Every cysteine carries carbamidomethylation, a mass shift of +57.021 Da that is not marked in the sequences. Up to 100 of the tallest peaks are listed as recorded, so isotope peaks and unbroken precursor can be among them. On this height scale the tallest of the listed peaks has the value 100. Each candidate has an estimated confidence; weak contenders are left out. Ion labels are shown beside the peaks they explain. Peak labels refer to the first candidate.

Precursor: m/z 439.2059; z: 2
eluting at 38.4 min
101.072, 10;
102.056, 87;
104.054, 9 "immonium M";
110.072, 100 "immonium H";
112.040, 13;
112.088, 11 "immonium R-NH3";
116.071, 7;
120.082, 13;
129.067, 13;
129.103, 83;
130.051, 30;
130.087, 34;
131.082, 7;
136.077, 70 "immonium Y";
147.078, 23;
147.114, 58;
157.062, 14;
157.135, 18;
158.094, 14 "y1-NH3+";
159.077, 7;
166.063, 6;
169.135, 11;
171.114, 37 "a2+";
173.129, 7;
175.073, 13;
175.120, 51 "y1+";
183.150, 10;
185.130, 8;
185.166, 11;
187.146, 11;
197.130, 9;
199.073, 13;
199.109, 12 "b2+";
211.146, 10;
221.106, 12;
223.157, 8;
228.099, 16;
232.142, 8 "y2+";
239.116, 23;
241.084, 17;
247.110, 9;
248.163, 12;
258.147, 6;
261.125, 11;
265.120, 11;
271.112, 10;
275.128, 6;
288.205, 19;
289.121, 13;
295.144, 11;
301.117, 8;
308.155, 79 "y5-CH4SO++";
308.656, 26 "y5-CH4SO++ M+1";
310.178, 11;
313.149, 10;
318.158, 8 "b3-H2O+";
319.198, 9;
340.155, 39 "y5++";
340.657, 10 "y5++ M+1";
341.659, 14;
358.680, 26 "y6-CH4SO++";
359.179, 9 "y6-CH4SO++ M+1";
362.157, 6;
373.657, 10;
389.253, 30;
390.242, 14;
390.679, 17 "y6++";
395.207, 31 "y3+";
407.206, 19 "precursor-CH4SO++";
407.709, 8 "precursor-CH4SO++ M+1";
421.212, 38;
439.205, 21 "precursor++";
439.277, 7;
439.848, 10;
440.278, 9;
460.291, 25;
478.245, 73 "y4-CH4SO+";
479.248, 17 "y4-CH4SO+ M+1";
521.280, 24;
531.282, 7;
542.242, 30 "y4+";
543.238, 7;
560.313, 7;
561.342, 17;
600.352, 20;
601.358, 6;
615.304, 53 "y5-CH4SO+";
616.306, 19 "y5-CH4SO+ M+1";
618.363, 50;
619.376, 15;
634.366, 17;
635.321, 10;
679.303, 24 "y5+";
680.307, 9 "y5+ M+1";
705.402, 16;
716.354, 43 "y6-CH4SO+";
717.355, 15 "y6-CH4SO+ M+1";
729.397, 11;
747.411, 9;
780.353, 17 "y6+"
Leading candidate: PTHM[+15.9949]YGR
Estimated confidence: firm
Monoisotopic mass: 876.3912 Da | Bonds covered: 6 of 6 | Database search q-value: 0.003 | Peptide ends: one end was not made by the enzyme

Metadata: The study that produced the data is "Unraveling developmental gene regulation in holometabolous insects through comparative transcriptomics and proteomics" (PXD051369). Sample source (organism): Bombyx mori. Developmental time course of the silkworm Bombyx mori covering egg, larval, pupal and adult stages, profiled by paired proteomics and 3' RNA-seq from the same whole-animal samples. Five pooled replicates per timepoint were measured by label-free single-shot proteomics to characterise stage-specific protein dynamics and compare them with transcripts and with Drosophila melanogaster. Recorded for this sample: material: whole animal; time: egg, freshly laid (white); stage: egg. The protease used was trypsin. The peptide ions were fragmented by HCD; the mass spectrometer was Orbitrap Exploris 480.